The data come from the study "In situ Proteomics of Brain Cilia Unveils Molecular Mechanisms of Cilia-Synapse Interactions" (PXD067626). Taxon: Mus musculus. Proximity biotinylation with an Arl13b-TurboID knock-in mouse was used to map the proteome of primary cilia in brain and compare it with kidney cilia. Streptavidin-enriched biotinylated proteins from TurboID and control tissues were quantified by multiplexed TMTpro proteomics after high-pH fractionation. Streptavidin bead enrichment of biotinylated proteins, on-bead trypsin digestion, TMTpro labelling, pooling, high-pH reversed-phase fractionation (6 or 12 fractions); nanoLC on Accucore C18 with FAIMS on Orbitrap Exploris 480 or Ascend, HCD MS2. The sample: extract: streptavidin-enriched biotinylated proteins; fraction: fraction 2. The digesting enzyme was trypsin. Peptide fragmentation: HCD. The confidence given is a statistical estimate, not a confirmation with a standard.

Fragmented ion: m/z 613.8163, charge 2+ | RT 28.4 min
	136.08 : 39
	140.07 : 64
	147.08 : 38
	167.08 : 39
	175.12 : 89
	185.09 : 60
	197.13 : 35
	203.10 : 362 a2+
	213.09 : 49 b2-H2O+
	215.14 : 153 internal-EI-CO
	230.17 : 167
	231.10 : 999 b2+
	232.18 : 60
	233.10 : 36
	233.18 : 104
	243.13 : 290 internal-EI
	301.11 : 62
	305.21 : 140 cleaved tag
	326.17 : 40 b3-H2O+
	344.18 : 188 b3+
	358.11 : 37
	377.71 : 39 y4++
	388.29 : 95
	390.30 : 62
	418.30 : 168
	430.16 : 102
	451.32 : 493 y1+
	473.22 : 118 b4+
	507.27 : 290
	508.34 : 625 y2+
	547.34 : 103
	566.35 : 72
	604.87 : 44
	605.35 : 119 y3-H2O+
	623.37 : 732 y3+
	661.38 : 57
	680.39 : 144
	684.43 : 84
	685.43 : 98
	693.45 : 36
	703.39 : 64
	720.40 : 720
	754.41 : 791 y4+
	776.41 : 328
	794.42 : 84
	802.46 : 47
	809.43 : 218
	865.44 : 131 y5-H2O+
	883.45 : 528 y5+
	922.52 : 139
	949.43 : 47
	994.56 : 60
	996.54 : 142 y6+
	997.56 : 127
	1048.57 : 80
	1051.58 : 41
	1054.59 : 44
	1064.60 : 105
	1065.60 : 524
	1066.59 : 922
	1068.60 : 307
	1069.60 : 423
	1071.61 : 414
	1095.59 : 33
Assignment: TEIEMDGK[+304.2071] [99%]
PTMs: a TMTpro tag on K8
Formula: C45[13C]7H88N10[15N]2O19S
Theoretical neutral mass: 1225.6185 Da
Explained intensity: 46%
Bond coverage: 6 of 7
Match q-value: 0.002
Precursor neutral mass: 1225.618 Da
Residues the ladder does not order: T1-E2